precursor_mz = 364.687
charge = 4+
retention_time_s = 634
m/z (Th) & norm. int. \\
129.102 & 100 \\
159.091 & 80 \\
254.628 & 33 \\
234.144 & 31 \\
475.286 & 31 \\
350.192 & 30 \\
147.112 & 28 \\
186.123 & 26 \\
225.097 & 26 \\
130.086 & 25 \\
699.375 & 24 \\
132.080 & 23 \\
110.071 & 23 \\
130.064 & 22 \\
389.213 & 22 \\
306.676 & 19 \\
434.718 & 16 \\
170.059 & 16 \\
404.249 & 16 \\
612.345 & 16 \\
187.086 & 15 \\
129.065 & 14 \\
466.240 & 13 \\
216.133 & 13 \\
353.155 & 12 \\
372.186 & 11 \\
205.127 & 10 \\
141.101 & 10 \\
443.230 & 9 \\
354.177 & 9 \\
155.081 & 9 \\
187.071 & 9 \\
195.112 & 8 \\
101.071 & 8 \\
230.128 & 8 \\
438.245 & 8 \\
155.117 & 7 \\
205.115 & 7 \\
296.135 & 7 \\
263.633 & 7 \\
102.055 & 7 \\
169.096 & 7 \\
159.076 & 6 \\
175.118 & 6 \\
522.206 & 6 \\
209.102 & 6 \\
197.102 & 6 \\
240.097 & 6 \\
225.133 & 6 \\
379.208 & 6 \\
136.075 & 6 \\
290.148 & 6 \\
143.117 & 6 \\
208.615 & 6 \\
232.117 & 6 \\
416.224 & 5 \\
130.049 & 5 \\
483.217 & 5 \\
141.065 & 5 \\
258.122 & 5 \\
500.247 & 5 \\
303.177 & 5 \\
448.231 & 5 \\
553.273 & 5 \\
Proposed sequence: GKGEQAWSHAGISK [firm, 99%]
PTMs: none
Molecular formula: C63H98N20O20
Monoisotopic mass: 1454.7266 Da
Intensity explained: 70%
Bonds covered: 10 of 13
From protein: Titin (Ttn, A2ASS6)
Location: 29292-29305
Taxon: Mus musculus
Residues whose order the peaks leave open: G1-K2, G3-E4, G11-I12
Interpreted peaks:
y1-H2O	129.102
immonium W	159.091
y2	234.144
y5	475.286
y7++	350.192
y1	147.112
b2	186.123
int SH	225.097
y1-NH3	130.086
y7	699.375
immonium H	110.071
y6++	306.676
y8-NH3++	434.718
y4	404.249
y6	612.345
int AG	129.065
y2-H2O	216.133
int SHAG	353.155
b4	372.186
y8++	443.230
b4-H2O	354.177
int GE	187.071
immonium Q	101.071
int AW-CO	230.128
int SHA	296.135
immonium E	102.055
b2-NH3	169.096
int GE-CO	159.076
int HA	209.102
int SH-CO	197.102
b3-H2O	225.133
int HAGI	379.208
b5-NH3	483.217
int AW	258.122
b5	500.247
b6-H2O	553.273

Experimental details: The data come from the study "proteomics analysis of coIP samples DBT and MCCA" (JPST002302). Source species: Mus musculus. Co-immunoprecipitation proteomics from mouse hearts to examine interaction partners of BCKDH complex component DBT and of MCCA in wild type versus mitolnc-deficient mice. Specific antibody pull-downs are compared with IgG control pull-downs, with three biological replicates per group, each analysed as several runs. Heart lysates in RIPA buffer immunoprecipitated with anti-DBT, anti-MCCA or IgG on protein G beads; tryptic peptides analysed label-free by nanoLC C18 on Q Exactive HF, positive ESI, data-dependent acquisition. Recorded for this sample: genotype: wild type; treatment: anti-DBT antibody pull-down. enzyme=trypsin. Method used for fragmentation: HCD.